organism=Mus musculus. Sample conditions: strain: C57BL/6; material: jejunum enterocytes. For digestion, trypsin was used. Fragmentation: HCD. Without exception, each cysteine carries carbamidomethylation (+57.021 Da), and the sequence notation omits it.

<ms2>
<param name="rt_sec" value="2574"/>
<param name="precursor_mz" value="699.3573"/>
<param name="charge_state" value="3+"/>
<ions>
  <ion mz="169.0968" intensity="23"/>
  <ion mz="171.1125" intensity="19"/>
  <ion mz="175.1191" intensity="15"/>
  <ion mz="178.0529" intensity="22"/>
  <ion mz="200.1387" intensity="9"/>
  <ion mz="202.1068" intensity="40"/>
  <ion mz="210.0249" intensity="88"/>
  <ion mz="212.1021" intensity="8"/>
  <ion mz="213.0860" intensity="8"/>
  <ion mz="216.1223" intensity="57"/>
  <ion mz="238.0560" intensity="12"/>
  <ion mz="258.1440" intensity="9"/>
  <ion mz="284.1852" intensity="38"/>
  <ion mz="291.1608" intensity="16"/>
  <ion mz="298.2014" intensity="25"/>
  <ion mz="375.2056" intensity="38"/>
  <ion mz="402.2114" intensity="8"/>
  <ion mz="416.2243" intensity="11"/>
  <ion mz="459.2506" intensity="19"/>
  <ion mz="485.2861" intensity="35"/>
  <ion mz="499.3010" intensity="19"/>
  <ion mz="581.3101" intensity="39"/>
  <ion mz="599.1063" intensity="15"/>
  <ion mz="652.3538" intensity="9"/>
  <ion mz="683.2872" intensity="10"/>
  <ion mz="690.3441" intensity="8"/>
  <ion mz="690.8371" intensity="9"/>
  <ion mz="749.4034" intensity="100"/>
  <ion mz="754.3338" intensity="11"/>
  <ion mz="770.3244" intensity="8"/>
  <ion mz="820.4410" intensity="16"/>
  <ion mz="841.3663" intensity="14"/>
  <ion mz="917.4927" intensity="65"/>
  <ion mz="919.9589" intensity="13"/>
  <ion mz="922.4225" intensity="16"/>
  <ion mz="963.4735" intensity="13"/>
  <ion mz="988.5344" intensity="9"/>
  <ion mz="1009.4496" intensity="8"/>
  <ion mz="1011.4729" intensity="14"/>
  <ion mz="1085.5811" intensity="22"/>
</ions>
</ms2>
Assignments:
  175.1191 y1 +R
  581.3101 y5
  291.1608 y5^2
  652.3538 y6 +A
  749.4034 y7 +P
  375.2056 y7^2
  820.4410 y8 +A
  917.4927 y9 +P
  459.2506 y9^2
  988.5344 y10 +A
  1085.5811 y11 +P
  919.9589 y20^2
  963.4735 y21^2 +S
  171.1125 b2 +AV
  258.1440 b3 +S
  1011.4729 b12
  402.2114 y8-17^2
  922.4225 b11-18
  169.0968 internal AP
  213.0860 internal PD
Best match: AVSPDLGAGGDAPAPAPAPAHTR, very likely, 90%
Formula: C90H142N28O30 | Calculated monoisotopic mass: 2095.0447 Da | Error: +2.6 ppm | Cleavages seen: 10 of 22 | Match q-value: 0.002 | Measured neutral mass: 2095.050 Da